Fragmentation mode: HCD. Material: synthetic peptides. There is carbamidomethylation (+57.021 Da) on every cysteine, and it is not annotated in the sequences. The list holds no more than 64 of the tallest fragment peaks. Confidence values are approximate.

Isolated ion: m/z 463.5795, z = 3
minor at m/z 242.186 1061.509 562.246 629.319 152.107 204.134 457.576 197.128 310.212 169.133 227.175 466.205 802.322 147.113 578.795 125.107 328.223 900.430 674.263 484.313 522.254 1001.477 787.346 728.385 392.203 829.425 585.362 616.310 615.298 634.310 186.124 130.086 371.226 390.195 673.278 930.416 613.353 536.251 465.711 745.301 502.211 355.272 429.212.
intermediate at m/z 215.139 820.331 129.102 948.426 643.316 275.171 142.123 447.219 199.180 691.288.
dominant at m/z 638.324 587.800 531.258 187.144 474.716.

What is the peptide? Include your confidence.
LTILKEEDGDAGK
Match confidence: 0.99

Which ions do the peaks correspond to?
129.102 y1-H2O, 130.086 y1-NH3, 147.113 y1, 186.124 y2-H2O, 187.144 a2, 197.128 b2-H2O, 199.180 int(IL-CO), 204.134 y2, 215.139 b2, 227.175 int(IL), 242.186 int(LK), 275.171 y3, 310.212 b3-H2O, 328.223 b3, 355.272 int(ILK), 371.226 int(LKE), 390.195 y4, 392.203 y11+++, 429.212 y5-H2O, 447.219 y5, 457.576 p-H2O+++, 465.711 y9-H2O++, 466.205 y9-NH3++, 474.716 y9++, 484.313 int(ILKE), 502.211 int(KEED), 522.254 y10-H2O++, 531.258 y10++, 562.246 y6, 578.795 y11-H2O++, 587.800 y11++, 629.319 y12-H2O++, 638.324 y12++, 673.278 y7-H2O, 674.263 y7-NH3, 691.288 y7, 802.322 y8-H2O, 820.331 y8, 930.416 y9-H2O, 948.426 y9, 1061.509 y10